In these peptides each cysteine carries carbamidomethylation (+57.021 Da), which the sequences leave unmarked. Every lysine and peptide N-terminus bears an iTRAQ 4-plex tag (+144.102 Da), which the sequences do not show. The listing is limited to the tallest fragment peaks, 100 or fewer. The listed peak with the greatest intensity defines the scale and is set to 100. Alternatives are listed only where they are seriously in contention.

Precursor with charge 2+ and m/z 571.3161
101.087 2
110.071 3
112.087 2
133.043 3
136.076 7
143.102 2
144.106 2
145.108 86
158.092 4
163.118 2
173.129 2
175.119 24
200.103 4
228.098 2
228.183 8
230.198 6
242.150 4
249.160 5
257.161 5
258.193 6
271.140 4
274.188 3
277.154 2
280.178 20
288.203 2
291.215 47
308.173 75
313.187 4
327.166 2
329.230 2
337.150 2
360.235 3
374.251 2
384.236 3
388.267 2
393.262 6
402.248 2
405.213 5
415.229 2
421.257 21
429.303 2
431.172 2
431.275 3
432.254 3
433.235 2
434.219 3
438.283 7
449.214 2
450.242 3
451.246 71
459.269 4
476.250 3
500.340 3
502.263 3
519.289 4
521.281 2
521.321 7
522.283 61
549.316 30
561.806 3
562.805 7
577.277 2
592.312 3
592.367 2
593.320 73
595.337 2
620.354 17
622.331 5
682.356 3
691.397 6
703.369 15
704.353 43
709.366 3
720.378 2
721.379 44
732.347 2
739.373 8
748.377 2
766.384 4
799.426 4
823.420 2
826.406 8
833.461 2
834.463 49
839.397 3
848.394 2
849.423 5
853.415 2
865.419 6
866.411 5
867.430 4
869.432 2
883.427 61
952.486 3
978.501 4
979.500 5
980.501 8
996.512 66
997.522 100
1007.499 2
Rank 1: YIQAACK, probability 99%
Modifications: only the fixed ones | Calculated monoisotopic mass: 1140.6205 Da | Bonds covered: 6 of 6 | Measured neutral mass: 1140.618 Da
Fragment matches:
- y1, 291.215
- y2, 451.246
- y3, 522.283
- y4, 593.320
- y5, 721.379
- y6, 834.463
- b1, 308.173
- b2, 421.257
- b3, 549.316
- b4, 620.354
- b5, 691.397
- y1-NH3, 274.188
- y2-H2O, 433.235
- y2-NH3, 434.219
- y5-NH3, 704.353
- a1, 280.178
- a2, 393.262
- a3, 521.321
- precursor-NH3²⁺, 562.805
- internal-QA, 200.103
- internal-IQ, 242.150
- internal-QAA, 271.140
- internal-IQA, 313.187
- internal-QAAC, 431.172
- Imm-C(cam), 133.043
- Imm-Y, 136.076
- cleaved tag, 145.108

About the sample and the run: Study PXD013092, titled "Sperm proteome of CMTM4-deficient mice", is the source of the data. Organism(s): Mus musculus. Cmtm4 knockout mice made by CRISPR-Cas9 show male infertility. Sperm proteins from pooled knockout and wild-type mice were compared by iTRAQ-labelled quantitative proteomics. Sample conditions: material: sperm; itraq mix: Cmtm4 knockout and wild type. The protease used was trypsin. Instrument = Q Exactive.